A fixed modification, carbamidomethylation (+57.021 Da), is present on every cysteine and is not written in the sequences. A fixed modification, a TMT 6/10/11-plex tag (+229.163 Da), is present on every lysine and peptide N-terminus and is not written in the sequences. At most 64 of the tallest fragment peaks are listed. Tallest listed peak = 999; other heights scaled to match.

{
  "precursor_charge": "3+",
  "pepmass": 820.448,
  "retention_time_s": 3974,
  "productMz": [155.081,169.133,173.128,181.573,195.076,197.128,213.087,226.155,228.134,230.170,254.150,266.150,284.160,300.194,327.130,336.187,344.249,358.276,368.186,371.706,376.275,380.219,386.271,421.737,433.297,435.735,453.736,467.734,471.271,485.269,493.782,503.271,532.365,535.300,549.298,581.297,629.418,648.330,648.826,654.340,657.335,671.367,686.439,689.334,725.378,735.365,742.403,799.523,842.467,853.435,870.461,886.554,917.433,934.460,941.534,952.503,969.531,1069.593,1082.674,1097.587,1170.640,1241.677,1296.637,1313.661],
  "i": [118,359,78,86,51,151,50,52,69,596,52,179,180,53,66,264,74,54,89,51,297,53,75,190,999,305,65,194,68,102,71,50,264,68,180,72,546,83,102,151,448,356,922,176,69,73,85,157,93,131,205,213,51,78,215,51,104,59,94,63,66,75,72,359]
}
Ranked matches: {"RM[+15.9949]SDAQVQTDPVSIGPVGK": 0.99}
Theoretical neutral mass: 2458.3256 Da
Cleavages seen: 12 of 18
Observed mass: 2458.322 Da
Order not shown by the fragments: M2-D4, A5-Q6, V7-Q8, T9-D10, P11-V12
Interpreted peaks: 433.297 = y2; 686.439 = y5; 230.170 = intact tag; 629.418 = y4; 1313.661 = b10-CH4SO; 169.133 = PV-CO internal; 671.367 = b4-CH4SO; 376.275 = y1; 532.365 = y3; 886.554 = y7; 870.461 = b6-CH4SO; 467.734 = b6^2; 284.160 = PVS internal; 266.150 = PVS-H2O internal; 689.334 = b10^2; 799.523 = y6; 197.128 = PV internal; 155.081 = GP internal; 969.531 = b7-CH4SO; 1082.674 = y9; 368.186 = b4^2; 742.403 = b5-CH4SO; 934.460 = b6; 386.271 = b1; 735.365 = b4; 581.297 = b8^2; 228.134 = QV internal; 1097.587 = b8-CH4SO; 358.276 = a1; 254.150 = GPV internal; 917.433 = b6-NH3; 213.087 = DP internal

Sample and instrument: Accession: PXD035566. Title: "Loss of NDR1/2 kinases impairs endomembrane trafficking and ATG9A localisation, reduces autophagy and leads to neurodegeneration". Taxon: Mus musculus. Recorded for this sample: strain: C57BL/6J background; material: hippocampus; time: postnatal day 20; extract: total proteome (phospho-enrichment flow-through), high-pH reversed-phase fraction; tmt mix: 5 control and 5 Ndr1/2 double knockout hippocampi; fraction: high-pH fraction 4. The proteins had been digested by trypsin. The instrument was Orbitrap Eclipse, and the fragmentation method was HCD.